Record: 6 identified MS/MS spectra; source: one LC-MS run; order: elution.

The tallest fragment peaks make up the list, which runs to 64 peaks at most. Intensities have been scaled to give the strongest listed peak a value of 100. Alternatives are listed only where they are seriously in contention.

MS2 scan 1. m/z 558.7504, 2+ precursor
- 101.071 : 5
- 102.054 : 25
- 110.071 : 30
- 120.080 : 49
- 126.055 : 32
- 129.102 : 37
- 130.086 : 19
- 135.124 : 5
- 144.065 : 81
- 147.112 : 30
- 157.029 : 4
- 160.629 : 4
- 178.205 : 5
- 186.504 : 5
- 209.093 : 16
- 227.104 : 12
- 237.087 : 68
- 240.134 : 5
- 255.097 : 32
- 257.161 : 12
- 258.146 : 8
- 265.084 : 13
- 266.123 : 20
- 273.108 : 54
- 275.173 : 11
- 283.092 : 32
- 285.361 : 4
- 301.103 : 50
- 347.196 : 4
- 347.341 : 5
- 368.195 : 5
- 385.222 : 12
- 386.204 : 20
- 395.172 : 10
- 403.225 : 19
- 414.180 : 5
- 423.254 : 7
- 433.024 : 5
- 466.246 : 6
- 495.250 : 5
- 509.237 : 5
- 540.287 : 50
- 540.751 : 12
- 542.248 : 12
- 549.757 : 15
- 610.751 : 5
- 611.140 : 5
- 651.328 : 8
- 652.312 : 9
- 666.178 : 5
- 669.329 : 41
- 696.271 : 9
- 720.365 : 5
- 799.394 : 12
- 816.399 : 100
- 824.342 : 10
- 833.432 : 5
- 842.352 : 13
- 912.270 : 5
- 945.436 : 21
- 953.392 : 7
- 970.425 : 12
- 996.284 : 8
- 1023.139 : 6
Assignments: 101.071 is Q immonium, 102.054 is E immonium, 110.071 is H immonium, 120.080 is F immonium, 129.102 is y1-18, 130.086 is y1-17, 144.065 is a1, 147.112 is y1, 257.161 is y2-18, 258.146 is y2-17, 266.123 is internal-HQ, 273.108 is a2, 275.173 is y2, 283.092 is b2-18, 301.103 is b2, 386.204 is y3-17, 403.225 is y3, 540.287 is y4, 652.312 is y5-17, 669.329 is y5, 816.399 is y6, 945.436 is y7
Best candidate: (ac)-EEFEHQQK, firm
Molecular formula: C48H69N13O18; Theoretical neutral mass: 1115.4884 Da; Matched intensity: 63%

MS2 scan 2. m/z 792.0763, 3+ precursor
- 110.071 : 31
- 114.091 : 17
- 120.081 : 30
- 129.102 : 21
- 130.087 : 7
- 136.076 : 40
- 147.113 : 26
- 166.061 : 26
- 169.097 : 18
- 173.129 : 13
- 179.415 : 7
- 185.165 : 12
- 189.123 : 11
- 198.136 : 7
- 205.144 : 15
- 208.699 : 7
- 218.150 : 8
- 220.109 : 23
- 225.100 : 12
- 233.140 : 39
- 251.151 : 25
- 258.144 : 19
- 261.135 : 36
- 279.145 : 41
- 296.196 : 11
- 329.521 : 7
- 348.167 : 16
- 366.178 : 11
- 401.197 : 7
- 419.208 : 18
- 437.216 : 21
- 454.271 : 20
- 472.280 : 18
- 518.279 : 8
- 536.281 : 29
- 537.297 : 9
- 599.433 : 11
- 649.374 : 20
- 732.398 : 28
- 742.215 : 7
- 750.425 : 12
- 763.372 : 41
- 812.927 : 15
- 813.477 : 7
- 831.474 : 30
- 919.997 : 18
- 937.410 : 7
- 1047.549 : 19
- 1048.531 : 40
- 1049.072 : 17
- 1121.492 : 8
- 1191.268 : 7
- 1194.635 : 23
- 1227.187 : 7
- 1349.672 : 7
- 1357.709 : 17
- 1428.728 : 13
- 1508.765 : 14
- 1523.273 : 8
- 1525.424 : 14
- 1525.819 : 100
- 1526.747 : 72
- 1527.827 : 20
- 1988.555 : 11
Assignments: 110.071 is H immonium, 114.091 is a1, 120.081 is F immonium, 129.102 is y1-18, 130.087 is y1-17, 136.076 is Y immonium, 147.113 is y1, 169.097 is internal-PA, 225.100 is internal-HS, 251.151 is a2, 258.144 is internal-SAV, 261.135 is b2-18, 279.145 is b2, 348.167 is b3-18, 366.178 is b3, 419.208 is b4-18, 437.216 is b4, 518.279 is b5-18, 536.281 is b5, 649.374 is b6, 732.398 is b7-18, 750.425 is b7, 763.372 is y13^2, 831.474 is b8-18, 1048.531 is y19^2
Best candidate: (ac)-VHSAVITVPAYFNDSQRQATK, good
Molecular formula: C105H164N30O33; Theoretical neutral mass: 2373.2077 Da; Matched intensity: 47%

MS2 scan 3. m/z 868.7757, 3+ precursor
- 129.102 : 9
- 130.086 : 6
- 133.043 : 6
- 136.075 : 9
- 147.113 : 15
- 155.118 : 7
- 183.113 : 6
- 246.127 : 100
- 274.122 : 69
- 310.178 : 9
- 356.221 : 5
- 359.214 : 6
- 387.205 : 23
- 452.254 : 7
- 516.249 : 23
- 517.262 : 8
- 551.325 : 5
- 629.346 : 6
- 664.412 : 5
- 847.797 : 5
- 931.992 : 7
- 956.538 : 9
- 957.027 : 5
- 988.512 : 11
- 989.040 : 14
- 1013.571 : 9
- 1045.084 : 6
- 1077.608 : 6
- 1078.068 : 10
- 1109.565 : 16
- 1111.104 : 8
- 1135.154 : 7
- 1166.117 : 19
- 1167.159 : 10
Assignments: 129.102 is y1-18, 130.086 is y1-17, 133.043 is a1, 136.075 is Y immonium, 147.113 is y1, 246.127 is a2, 274.122 is b2, 310.178 is y2, 356.221 is internal-LIE, 359.214 is a3, 387.205 is b3, 452.254 is y4, 516.249 is b4, 551.325 is y5, 629.346 is b5, 664.412 is y6, 988.512 is y17^2, 1109.565 is y19^2, 1166.117 is y20^2
Best candidate: C(cam)LIEILASRTNEQM(ox)HQLVAAYK, good
Molecular formula: C112H186N32O35S2; Theoretical neutral mass: 2603.3200 Da; Matched intensity: 75%

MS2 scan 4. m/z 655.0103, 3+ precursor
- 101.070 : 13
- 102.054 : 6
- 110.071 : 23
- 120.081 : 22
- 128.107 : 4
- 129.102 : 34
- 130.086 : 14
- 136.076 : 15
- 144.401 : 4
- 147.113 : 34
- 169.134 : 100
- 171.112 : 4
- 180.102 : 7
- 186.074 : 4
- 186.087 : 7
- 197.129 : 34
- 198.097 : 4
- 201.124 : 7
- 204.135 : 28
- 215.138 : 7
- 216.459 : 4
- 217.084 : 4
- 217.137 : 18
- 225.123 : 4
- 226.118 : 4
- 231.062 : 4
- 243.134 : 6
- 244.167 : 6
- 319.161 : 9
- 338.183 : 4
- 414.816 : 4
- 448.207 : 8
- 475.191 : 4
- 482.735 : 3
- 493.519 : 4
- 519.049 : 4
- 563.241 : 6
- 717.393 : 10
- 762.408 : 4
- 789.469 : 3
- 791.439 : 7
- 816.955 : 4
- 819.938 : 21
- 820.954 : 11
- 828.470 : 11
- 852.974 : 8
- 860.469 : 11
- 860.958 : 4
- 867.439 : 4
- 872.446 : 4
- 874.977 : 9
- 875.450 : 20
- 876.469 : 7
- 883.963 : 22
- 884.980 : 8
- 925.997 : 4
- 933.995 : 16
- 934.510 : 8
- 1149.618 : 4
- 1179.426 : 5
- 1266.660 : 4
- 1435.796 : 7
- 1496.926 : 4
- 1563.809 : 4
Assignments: 101.070 is Q immonium, 102.054 is E immonium, 120.081 is F immonium, 129.102 is y1-18, 130.086 is y1-17, 136.076 is Y immonium, 147.113 is y1, 169.134 is a2, 171.112 is internal-VA, 186.087 is internal-QG, 197.129 is b2, 204.135 is y2, 319.161 is y3, 448.207 is y4, 563.241 is y5, 819.938 is y15^2, 875.450 is y16-17^2, 883.963 is y16^2, 1563.809 is y14-18
Best candidate: PVQGVAYVRFGLLDEDGK, good
Molecular formula: C89H139N23O27; Theoretical neutral mass: 1962.0211 Da; Matched intensity: 58%

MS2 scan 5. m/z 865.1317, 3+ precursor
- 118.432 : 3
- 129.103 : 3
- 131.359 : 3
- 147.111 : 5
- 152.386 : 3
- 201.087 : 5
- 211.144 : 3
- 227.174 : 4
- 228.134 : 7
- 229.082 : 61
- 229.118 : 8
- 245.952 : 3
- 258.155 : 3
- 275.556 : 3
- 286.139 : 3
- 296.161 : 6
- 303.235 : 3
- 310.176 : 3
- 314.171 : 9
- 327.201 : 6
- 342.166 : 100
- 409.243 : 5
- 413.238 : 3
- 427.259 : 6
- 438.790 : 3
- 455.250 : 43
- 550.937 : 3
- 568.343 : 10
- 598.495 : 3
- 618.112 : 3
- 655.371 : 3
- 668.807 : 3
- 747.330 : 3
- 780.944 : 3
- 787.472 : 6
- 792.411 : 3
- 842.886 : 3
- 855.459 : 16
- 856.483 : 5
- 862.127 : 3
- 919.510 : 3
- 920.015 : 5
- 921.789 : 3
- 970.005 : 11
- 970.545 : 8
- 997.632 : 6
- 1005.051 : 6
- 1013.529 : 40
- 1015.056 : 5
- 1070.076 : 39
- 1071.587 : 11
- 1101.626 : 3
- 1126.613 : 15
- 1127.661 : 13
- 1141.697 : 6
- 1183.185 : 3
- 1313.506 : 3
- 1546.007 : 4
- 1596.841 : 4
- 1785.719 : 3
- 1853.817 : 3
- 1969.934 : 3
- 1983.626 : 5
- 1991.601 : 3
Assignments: 129.103 is y1-18, 147.111 is y1, 201.087 is a2, 211.144 is internal-PL, 227.174 is internal-LL, 229.082 is b2, 229.118 is internal-DL, 314.171 is a3, 342.166 is b3, 455.250 is b4, 568.343 is b5, 655.371 is b6, 787.472 is y6, 855.459 is y15^2, 919.510 is y16^2, 920.015 is y16^2 isotope, 970.005 is y17^2, 1013.529 is y18^2, 1070.076 is y19^2, 1126.613 is y20^2
Best candidate: (ac)-ADLLLSTQPGREEGSPLELERLK, good
Molecular formula: C112H189N31O39; Theoretical neutral mass: 2592.3759 Da; Matched intensity: 68%

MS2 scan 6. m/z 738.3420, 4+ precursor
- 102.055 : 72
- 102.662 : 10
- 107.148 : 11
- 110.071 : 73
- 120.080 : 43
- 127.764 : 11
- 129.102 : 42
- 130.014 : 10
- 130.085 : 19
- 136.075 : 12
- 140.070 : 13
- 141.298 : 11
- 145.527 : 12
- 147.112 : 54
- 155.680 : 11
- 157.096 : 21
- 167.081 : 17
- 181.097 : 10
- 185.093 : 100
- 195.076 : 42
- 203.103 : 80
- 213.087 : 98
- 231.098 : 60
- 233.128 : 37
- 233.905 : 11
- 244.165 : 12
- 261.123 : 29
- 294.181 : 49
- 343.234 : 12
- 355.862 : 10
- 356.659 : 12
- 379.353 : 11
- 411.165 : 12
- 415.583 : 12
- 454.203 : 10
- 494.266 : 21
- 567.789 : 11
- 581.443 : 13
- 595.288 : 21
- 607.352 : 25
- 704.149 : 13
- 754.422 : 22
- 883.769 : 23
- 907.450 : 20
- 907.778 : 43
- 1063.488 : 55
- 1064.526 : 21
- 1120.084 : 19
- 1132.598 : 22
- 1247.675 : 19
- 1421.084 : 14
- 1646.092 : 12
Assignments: 102.055 is a1, 110.071 is H immonium, 120.080 is F immonium, 129.102 is y1-18, 130.085 is y1-17, 147.112 is y1, 203.103 is a2, 213.087 is b2-18, 231.098 is b2, 294.181 is y2, 411.165 is internal-GDTH, 494.266 is y4, 607.352 is y5, 754.422 is y6, 1063.488 is y18^2
Best candidate: (ac)-STAGDTHLGGEDFDNRMVNHFIAEFK, good
Molecular formula: C128H188N36O43S; Theoretical neutral mass: 2949.3352 Da; Matched intensity: 51%

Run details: Derived from Homo sapiens. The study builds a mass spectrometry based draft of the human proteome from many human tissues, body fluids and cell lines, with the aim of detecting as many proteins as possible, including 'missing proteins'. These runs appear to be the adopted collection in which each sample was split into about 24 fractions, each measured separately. The digesting enzyme was trypsin. MS/MS fragmentation: HCD.